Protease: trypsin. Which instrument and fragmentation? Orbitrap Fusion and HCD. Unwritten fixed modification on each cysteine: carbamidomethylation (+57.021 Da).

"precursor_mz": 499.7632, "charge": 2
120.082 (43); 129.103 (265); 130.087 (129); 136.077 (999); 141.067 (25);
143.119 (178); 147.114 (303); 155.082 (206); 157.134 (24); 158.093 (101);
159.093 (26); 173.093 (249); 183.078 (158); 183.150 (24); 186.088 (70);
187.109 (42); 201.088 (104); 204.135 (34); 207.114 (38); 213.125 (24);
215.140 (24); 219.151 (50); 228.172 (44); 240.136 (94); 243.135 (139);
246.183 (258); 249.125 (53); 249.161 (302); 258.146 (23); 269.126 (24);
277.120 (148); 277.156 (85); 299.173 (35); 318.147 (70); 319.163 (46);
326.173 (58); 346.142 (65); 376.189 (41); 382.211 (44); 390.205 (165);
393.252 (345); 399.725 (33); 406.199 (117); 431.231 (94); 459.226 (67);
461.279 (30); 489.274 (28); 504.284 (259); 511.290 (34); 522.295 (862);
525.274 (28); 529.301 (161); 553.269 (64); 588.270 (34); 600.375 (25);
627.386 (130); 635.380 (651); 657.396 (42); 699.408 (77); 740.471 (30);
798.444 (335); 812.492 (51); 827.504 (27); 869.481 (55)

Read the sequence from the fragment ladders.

The precursor ion at m/z 499.7632 carries charge 2+, so its neutral mass is 997.512 Da.

In the y series, reading runs from the C-terminus and begins at water plus a proton (19.018):
y1 147.114: +128.096 = K
y2 246.183: +99.069 = V
y3 393.252: +147.069 = F
y4 522.295: +129.043 = E
y5 635.380: +113.085 = L/I
y6 798.444: +163.064 = Y
y7 869.481: +71.037 = A
Difference between MH+ and the last y ion: 129.04 = E

So the match is EAYIEFVK, and its mass works out to 997.512 Da. The masses do not tell L from I, so that choice is not read from the ladders.

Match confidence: 99%
Fragment assignments: imm F at 120.08, y1-H2O at 129.10, y1-NH3 at 130.09, imm Y at 136.08, y1 at 147.11, a2 at 173.09, b2-H2O at 183.08, b2 at 201.09, internal-IE-CO at 215.14, y2-H2O at 228.17, internal-IE at 243.14, y2 at 246.18, internal-EF-CO at 249.13, internal-YI-CO at 249.16, internal-EF at 277.12, internal-YI at 277.16, b3-H2O at 346.14, internal-EFV at 376.19, internal-IEF at 390.21, y3 at 393.25, y6^2+ at 399.73, internal-YIE at 406.20, b4-H2O at 459.23, internal-IEFV at 489.27, y4-H2O at 504.28, y4 at 522.30, internal-YIEF at 553.27, b5-H2O at 588.27, y5 at 635.38, y6 at 798.44, y7 at 869.48